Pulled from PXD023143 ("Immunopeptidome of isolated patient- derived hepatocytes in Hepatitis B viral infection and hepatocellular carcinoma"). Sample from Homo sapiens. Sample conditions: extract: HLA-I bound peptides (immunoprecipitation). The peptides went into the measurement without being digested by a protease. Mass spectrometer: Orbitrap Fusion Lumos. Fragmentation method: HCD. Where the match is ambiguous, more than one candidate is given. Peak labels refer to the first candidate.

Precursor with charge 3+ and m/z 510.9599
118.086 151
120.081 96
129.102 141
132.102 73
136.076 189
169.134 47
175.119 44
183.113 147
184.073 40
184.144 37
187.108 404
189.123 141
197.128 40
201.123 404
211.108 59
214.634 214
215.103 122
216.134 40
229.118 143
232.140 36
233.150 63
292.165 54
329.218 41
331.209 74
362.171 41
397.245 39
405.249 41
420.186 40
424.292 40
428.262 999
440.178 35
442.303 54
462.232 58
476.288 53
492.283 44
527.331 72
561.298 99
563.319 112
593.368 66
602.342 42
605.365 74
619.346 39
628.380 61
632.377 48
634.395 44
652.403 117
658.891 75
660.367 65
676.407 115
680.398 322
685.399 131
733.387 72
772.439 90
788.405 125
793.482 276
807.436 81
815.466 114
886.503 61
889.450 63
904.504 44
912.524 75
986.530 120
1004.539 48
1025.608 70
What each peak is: [(175.119, "y1+ +R"), (232.140, "y2+ +G"), (331.209, "y3+ +V"), (428.262, "y4+ +P"), (214.634, "y4++"), (527.331, "y5+ +V"), (628.380, "y6+ +T"), (685.399, "y7+ +G"), (912.524, "y10+ +GGI"), (1025.608, "y11+ +I"), (658.891, "y13++ +YK"), (215.103, "b2+ +DV"), (619.346, "b5+ +YKI"), (733.387, "b7+ +GG"), (1004.539, "b10+ +IGT"), (986.530, "b10-H2O+"), (187.108, "a2+"), (169.134, "int(VP-CO)"), (183.113, "int(TV-H2O)"), (197.128, "int(VP)"), (201.123, "int(TV)"), (292.165, "int(YK)"), (397.245, "int(TVPV)"), (405.249, "int(YKI)"), (136.076, "Imm-Y")]
Best match: DVYKIGGIGTVPVGR, probability 99%
PTMs: none; Elemental formula: C69H115N19O20; Theoretical neutral mass: 1529.8566 Da; Error: +0.8 ppm; Matched intensity: 52%; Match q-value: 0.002; Precursor neutral mass: 1529.858 Da